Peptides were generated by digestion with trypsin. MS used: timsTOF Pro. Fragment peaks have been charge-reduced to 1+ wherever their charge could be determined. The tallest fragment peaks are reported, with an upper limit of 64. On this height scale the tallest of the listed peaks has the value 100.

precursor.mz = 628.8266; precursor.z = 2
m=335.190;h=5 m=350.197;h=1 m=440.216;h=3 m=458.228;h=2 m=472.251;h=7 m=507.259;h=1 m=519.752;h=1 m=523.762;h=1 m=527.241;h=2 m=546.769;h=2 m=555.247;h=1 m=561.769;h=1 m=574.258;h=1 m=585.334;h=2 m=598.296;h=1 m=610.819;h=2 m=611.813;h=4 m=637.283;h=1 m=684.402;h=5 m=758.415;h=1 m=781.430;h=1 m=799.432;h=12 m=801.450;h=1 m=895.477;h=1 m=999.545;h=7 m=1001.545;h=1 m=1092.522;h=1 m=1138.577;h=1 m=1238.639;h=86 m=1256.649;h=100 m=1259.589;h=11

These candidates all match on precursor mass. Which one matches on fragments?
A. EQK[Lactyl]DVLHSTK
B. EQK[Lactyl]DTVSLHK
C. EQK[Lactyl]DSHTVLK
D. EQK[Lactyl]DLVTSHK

Result: A, EQK[Lactyl]DVLHSTK. The b and y ion matches total 7 for A, 4 for B, 4 for C and 5 for D.

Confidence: fairly confident
Interpreted peaks:
335.190,y3
440.216,b3-H2O
458.228,b3
472.251,y4
546.769,b9-H2O²⁺
585.334,y5
684.402,y6
799.432,y7
999.545,y8
1092.522,b9-H2O
1256.649,parent